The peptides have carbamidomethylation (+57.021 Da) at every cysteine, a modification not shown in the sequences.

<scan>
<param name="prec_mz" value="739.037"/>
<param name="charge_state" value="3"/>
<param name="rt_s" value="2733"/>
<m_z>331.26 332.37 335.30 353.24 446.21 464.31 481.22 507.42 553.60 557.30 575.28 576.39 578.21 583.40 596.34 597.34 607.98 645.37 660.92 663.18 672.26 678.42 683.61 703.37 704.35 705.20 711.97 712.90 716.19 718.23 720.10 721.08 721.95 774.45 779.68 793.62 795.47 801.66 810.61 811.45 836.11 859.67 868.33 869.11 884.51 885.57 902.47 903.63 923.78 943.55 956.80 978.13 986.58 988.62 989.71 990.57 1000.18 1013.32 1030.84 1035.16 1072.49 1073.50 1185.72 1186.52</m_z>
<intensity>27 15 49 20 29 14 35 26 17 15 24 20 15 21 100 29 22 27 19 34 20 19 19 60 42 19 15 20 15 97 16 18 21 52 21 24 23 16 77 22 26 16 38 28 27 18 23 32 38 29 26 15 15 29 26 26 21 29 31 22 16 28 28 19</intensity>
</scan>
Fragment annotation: {"y3 +LAK": 331.26, "y4 +D": 446.21, "y5 +E": 575.28, "y6 +K": 703.37, "y7 +A": 774.45, "y8 +Q": 902.47, "y11(2+) +ALQ": 607.98, "y12(2+) +E": 672.26, "y14(2+) +M(+15.99)E": 810.61, "y15(2+) +D": 868.33, "y17(2+) +LQ": 988.62, "b3 +(-17.03)-QKL": 353.24, "b4 +Q": 481.22, "b5 +D": 596.34, "b9": 1072.49, "b10 +L": 1185.72, "b18(2+)": 1035.16, "y5-18": 557.30, "y8-18": 884.51, "b3-18": 335.30, "b4-17": 464.31, "b5 isotope": 597.34}
Proposed peptides:
1) (-17.03)-QKLQDM(+15.99)EEALQQAKEDLAK [99%]
Modified residues: cyclisation to pyroglutamate on the N-terminus and oxidation on M6; Chemical formula: C93H155N25O35S; Share of listed intensity explained: 42%; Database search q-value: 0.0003; Protein match: Keratin, type II cytoskeletal 1b (Krt77, Q6IFZ6); Taxon: Mus musculus

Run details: Taxonomy: Mus musculus. Bone/cartilage: DTT/IAA, 4 M GuHCl, trypsin; plasma and cryomilled skin: urea/SDS extraction, methanol/chloroform precipitation, trypsin; C18 SPE. Nano-LC (50 cm EASY-Spray, 60 min gradient) on Orbitrap Fusion Lumos or Q Exactive HF. Digestion enzyme: trypsin. Fragmented using CID. MS2 resolution: low (0.5 m/z tolerance).